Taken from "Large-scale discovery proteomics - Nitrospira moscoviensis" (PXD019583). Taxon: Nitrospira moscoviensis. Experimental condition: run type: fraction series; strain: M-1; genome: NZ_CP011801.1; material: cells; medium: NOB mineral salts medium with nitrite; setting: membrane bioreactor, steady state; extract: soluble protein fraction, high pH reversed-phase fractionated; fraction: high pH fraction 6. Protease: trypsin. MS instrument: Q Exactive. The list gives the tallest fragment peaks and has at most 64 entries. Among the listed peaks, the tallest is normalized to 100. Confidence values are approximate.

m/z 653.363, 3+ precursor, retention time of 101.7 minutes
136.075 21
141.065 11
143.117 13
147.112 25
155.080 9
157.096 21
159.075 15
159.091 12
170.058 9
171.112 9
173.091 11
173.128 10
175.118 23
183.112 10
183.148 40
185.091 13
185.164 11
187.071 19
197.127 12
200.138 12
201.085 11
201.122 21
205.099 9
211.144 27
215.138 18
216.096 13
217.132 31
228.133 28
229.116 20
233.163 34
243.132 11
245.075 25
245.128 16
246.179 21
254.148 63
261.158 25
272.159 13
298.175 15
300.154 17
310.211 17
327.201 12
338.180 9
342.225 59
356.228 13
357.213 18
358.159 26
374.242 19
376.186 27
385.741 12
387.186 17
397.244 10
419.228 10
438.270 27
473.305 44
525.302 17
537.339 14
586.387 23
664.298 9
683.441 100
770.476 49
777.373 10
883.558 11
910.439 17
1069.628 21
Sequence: GTLFLDEIGEISPIVQVK
P(correct): 99%
Chemical formula: C90H148N20O28
Calculated monoisotopic mass: 1957.0772 Da
Explained intensity: 54%
Bond coverage: 12 of 17
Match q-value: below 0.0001
Protein: Sigma-54 dependent transcriptional regulator (NITMOv2_3630, A0A0K2GHD4)
Position in protein: 238-255
Taxon: Nitrospira moscoviensis
Order not fixed by the main ion series: G1-T2, L5-I8, G9-E10
Peaks accounted for: b2-H2O+ 141.07; y1+ 147.11; b2+ 159.08; y2+ 246.18; b3-H2O+ 254.15; b3+ 272.16; internal ISP 298.18; internal EIG 300.15; internal PIV 310.21; internal VQV 327.20; y6++ 342.23; y3-H2O+ 356.23; y3-NH3+ 357.21; internal LDE 358.16; y3+ 374.24; internal FLD 376.19; y7++ 385.74; internal GEIS 387.19; internal SPIV 397.24; b4+ 419.23; internal PIVQ 438.27; y4+ 473.31; internal PIVQV 537.34; y5+ 586.39; y6+ 683.44; y7+ 770.48; y8+ 883.56; y10+ 1069.63